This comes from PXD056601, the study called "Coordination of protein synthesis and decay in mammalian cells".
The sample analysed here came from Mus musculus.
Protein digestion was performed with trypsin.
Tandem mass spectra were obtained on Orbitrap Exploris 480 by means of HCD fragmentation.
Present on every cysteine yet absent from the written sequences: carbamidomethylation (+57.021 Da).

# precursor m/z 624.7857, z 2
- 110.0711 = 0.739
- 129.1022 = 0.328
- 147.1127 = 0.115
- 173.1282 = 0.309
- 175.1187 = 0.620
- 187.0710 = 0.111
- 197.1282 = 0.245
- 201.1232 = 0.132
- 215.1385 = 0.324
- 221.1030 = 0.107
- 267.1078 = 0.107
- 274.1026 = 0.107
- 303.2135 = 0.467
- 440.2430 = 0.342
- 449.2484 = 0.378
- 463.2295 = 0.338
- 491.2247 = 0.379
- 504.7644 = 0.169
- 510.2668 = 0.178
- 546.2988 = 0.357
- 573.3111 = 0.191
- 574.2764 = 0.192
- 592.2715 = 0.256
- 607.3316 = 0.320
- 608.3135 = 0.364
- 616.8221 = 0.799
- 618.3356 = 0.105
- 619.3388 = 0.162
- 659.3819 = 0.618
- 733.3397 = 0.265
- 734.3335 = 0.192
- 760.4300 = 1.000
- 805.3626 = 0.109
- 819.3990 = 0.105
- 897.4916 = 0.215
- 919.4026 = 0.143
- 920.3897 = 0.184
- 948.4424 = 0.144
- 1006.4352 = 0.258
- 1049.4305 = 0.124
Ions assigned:
175.1187,y1
215.1385,a2
573.3111,y5
733.3397,y6
919.4026,y8
1006.4352,y9
Top candidate: ELSGECGLNNR
Assignment confidence: secure
Close rivals: none close
Modified residues: only the fixed ones; Elemental formula: C48H81N17O20S; Theoretical neutral mass: 1247.5564 Da; Bonds covered: 5 of 10; Measured neutral mass: 1247.557 Da; Stretches of unproven order: E1-L2, G4-E5, G7-N10